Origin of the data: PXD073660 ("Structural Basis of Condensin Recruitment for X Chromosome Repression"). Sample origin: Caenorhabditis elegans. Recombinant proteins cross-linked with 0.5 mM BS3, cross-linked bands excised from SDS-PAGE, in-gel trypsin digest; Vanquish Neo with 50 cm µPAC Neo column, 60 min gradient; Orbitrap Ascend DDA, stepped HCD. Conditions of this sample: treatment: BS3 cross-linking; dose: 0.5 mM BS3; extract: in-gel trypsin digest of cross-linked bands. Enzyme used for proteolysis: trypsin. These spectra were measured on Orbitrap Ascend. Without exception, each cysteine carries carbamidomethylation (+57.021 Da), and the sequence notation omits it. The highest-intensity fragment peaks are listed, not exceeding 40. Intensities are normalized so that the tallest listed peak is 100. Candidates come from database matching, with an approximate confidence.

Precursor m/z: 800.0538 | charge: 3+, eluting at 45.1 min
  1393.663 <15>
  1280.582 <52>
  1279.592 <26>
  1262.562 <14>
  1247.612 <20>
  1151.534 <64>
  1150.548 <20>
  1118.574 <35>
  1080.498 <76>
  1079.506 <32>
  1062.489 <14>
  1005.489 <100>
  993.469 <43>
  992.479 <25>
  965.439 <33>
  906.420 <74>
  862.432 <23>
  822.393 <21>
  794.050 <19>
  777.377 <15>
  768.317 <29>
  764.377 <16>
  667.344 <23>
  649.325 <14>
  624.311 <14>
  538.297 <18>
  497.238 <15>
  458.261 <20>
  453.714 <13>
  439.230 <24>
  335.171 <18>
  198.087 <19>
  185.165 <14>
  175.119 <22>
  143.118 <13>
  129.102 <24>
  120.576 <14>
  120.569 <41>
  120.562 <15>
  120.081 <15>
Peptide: KYELDQEVIEASN[Ammonia-loss]TQEVTYR (prob. 50%); alternatively KYELDQEVIEASNTQ[Ammonia-loss]EVTYR (prob. 25%)
Observed mass: 2397.140 Da
Peaks accounted for under the best match: 175.119 y1, 439.230 y3, 453.714 b7 2+, 497.238 y8 2+, 538.297 y4, 624.311 b10 2+, 649.325 b5, 667.344 y5, 777.377 b6, 794.050 p-H2O 3+, 906.420 b7, 993.469 y8, 1005.489 b8, 1062.489 y9-H2O, 1080.498 y9, 1118.574 b9, 1151.534 y10, 1247.612 b10, 1262.562 y11-H2O, 1280.582 y11, 1393.663 y12